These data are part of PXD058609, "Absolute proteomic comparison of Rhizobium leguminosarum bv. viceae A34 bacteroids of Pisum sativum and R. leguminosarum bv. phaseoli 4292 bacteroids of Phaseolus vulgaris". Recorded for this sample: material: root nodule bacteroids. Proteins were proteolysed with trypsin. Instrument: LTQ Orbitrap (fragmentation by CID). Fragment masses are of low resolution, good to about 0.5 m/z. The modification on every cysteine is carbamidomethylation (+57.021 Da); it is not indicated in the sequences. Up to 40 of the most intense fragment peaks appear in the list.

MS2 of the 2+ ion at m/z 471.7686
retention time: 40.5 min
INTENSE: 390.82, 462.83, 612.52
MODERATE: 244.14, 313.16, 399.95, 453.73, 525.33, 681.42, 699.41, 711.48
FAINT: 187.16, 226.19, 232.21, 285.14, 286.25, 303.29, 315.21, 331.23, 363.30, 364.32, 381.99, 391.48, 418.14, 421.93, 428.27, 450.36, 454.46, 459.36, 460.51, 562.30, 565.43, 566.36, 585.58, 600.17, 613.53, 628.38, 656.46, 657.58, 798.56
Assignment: SGSVSPLAPK 99%
Formula: C41H71N11O14 | Mass error: +4.7 ppm | Share of listed intensity explained: 84% | Protein: Arginine biosynthesis bifunctional protein ArgJ (argJ, A0A8G2MPI9)
Fragment annotation: 244.14 (y2), 315.21 (y3), 525.33 (y5), 612.52 (y6), 711.48 (y7), 798.56 (y8), 399.95 (y8++), 232.21 (b3), 331.23 (b4), 418.14 (b5), 628.38 (b7), 699.41 (b8), 226.19 (y2-H2O), 390.82 (y8-H2O++), 313.16 (b4-H2O), 681.42 (b8-H2O), 462.83 (precursor-H2O++), 613.53 (y6 isotope)